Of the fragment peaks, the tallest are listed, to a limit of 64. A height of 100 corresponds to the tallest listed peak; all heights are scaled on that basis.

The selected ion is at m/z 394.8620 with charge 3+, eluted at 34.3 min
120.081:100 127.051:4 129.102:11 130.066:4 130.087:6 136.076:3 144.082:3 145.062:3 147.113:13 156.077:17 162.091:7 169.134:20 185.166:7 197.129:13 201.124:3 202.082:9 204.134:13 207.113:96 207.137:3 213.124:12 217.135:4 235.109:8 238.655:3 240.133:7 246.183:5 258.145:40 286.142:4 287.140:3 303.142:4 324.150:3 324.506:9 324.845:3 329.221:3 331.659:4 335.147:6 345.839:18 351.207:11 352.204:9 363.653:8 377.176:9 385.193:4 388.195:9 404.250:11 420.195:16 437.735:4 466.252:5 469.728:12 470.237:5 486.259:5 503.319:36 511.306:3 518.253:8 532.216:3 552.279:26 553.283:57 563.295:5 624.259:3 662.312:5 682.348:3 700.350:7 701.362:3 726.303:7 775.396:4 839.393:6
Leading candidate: FPVLGHQM[Oxidation]TH
Match confidence: fairly high
Mods: oxidation on M8; Precursor mass error: -0.8 ppm; Explained intensity: 29%; Protein: alkaline phosphatase (AO090012000725, Q2UC62); Position in protein: 203-212; Organism: Aspergillus oryzae; Measured neutral mass: 1181.564 Da; Peptide ends: one end was not made by the enzyme
Assigned peaks: 156.08 y1 | 532.22 y4 | 335.15 y5++ | 726.30 y6 | 363.65 y6++ | 839.39 y7 | 420.20 y7++ | 469.73 y8++ | 518.25 y9++ | 345.84 y9+++ | 303.14 y5-CH4SO++ | 388.20 y7-CH4SO++ | 486.26 y9-CH4SO++ | 217.14 a2 | 120.08 imm F

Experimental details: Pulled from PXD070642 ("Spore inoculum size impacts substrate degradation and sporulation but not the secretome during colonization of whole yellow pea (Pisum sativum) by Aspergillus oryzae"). Species listed for the study: Lathyrus oleraceus and Aspergillus oryzae RIB40. Recorded for this sample: material: aqueous extract of colonized pea; time: 7 days; medium: whole yellow pea (solid-state fermentation). enzyme=trypsin. These spectra were measured on Orbitrap Exploris 480.